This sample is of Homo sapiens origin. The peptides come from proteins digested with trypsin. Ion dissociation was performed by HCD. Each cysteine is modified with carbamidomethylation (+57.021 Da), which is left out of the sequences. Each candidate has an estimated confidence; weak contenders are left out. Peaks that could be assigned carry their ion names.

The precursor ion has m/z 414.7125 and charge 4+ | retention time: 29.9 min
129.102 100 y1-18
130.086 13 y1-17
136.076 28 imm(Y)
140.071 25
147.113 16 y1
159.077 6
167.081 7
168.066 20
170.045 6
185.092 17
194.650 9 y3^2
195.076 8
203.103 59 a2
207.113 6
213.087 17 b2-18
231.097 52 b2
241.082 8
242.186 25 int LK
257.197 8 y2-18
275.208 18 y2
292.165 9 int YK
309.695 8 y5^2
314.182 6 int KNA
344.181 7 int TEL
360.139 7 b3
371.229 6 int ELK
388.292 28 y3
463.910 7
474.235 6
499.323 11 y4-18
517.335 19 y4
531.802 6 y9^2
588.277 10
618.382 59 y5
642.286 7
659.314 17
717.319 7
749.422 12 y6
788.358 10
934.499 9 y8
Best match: TEEAYKNAMTELKK
Chance of being right: 0.99
Backbone bonds with an ion: 10 of 13
Source protein: Ceramide transfer protein (CERT1, Q9Y5P4)
Position in protein: 287-300
Organism: Homo sapiens